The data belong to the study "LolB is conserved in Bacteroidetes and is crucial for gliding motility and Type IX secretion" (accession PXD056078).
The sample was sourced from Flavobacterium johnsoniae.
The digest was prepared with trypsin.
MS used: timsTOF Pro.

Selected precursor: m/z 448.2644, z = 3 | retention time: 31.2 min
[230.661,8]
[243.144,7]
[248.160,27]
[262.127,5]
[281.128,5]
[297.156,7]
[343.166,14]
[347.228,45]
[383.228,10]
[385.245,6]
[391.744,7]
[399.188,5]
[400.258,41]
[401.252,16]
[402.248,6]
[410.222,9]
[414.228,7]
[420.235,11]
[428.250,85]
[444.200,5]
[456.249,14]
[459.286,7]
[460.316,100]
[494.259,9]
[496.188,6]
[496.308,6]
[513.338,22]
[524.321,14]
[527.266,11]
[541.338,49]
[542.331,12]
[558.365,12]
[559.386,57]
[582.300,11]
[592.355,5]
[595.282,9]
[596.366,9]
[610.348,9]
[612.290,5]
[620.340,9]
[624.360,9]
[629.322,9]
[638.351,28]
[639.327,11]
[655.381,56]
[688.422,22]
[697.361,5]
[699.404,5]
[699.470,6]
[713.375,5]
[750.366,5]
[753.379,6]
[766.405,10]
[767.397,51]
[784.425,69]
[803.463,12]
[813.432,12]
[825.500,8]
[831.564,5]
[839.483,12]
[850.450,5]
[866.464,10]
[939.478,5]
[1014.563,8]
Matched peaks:
| m/z | ion |
|---|---|
| 230.661 | y4++ |
| 248.160 | y2 |
| 297.156 | b3-H2O |
| 347.228 | y3 |
| 400.258 | a4 |
| 428.250 | b4 |
| 456.249 | int LNEV |
| 460.316 | y4 |
| 513.338 | a5 |
| 541.338 | b5 |
| 559.386 | y5 |
| 638.351 | b6-NH3 |
| 655.381 | b6 |
| 688.422 | y6 |
| 766.405 | b7-H2O |
| 767.397 | b7-NH3 |
| 784.425 | b7 |
| 866.464 | b8-NH3 |
Rank 1: KGEILNEVIVTK (90%)
PTMs: none
Mass error: -11.4 ppm
Organism: Flavobacterium johnsoniae
Order not fixed by the main ion series: K1-I4, T11-K12